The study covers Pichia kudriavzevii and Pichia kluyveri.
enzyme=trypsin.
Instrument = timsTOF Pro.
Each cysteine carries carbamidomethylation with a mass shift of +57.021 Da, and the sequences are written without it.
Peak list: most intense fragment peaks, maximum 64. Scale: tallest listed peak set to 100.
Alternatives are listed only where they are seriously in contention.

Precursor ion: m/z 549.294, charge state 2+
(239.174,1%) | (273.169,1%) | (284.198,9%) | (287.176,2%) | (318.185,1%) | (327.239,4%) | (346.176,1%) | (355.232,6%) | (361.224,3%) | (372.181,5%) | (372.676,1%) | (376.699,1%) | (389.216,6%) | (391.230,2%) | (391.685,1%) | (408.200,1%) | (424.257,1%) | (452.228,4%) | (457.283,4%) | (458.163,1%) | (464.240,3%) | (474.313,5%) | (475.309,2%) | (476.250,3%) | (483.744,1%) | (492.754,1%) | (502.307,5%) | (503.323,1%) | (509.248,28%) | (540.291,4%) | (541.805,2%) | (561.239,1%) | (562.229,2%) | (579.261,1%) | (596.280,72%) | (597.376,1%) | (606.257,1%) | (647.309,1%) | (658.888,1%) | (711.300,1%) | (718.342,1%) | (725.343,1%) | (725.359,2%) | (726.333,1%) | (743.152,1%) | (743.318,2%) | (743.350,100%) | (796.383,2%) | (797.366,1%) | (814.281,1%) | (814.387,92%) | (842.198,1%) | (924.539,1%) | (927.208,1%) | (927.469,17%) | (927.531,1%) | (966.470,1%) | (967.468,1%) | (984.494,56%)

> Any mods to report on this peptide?
Negative.

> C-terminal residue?
Residue: arginine (R).

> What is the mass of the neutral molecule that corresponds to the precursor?
By the relation M = (m/z − 1.00728) × 2, M is 1096.573 Da.

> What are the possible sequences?
IGLAFSGGGYR (prob. 99%)

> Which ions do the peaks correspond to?
452.228 y4, 509.248 y5, 596.280 y6, 743.350 y7, 372.181 y7^2, 814.387 y8, 927.469 y9, 464.240 y9^2, 984.494 y10, 492.754 y10^2, 284.198 b3, 355.232 b4, 502.307 b5, 579.261 y6-NH3, 725.343 y7-H2O, 796.383 y8-H2O, 797.366 y8-NH3, 967.468 y10-NH3, 483.744 y10-H2O^2, 327.239 a4, 474.313 a5, 540.291 parent-H2O^2